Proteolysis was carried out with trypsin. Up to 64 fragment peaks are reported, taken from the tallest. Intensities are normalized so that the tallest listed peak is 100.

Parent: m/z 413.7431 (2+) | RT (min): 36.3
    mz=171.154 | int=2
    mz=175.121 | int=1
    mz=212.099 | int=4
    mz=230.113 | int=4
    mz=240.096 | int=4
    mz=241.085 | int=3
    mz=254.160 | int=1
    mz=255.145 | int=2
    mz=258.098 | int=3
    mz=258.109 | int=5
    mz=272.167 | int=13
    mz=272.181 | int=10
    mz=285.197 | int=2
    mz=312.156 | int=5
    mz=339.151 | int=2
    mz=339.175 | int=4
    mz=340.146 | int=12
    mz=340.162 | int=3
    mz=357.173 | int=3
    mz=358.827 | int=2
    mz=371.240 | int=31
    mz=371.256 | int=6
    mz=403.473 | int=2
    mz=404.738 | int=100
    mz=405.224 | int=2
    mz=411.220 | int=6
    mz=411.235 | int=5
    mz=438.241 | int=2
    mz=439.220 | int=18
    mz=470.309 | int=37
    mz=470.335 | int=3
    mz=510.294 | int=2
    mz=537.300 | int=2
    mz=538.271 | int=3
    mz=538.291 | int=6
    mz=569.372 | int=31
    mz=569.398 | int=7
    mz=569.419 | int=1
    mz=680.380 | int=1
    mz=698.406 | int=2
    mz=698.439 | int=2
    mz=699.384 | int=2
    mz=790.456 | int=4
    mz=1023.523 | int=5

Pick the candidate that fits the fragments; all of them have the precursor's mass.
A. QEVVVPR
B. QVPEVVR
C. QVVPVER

A

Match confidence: very strong
Annotation:
mz,ion
175.121,y1
230.113,a2
240.096,b2-H2O
241.085,b2-NH3
254.160,y2-H2O
255.145,y2-NH3
258.109,b2
272.167,y2
285.197,y5²⁺
340.146,b3-NH3
357.173,b3
371.240,y3
404.738,parent-H2O²⁺
405.224,parent-NH3²⁺
438.241,b4-H2O
439.220,b4-NH3
470.309,y4
537.300,b5-H2O
538.291,b5-NH3
569.372,y5
698.406,y6